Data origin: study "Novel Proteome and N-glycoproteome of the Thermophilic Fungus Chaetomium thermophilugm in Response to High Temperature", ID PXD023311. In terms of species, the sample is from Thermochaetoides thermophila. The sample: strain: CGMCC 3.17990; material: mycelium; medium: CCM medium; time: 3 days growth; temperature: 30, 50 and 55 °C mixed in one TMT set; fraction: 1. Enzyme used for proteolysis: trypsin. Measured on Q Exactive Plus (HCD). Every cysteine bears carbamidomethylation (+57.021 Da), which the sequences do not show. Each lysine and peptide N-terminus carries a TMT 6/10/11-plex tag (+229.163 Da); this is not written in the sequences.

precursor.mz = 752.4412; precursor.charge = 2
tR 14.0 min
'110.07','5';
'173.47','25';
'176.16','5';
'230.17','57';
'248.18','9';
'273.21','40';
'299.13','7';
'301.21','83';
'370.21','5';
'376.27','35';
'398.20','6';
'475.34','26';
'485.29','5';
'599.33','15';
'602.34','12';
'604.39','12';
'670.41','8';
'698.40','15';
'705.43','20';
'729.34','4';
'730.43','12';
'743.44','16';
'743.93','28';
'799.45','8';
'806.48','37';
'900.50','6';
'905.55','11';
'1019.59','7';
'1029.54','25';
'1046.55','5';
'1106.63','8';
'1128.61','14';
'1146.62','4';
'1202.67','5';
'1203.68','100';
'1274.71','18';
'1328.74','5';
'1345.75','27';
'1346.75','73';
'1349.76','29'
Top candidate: APSNVTTEVK (confidence 0.99)
Modifications: only the fixed ones
Elemental formula: C60[13C]8H116N14[15N]2O21
Calculated monoisotopic mass: 1502.8710 Da
Precursor error: -2.1 ppm
Intensity explained: 72%
Bonds covered: 9 of 9
Precursor neutral mass: 1502.868 Da
Specificity: one end was not made by the enzyme
Peaks accounted for: 1203.68 is y9, 301.21 is b1, 230.17 is cleaved tag, 273.21 is a1, 806.48 is y5, 376.27 is y1, 743.93 is parent-NH3++, 475.34 is y2, 1029.54 is b8, 705.43 is y4, 743.44 is parent-H2O++, 698.40 is b5, 599.33 is b4, 1128.61 is b9, 602.34 is y9++, 604.39 is y3, 905.55 is y6, 670.41 is a5, 1106.63 is y8, 799.45 is b6, 299.13 is int PSN, 1019.59 is y7, 398.20 is int PSNV, 900.50 is b7, 485.29 is b3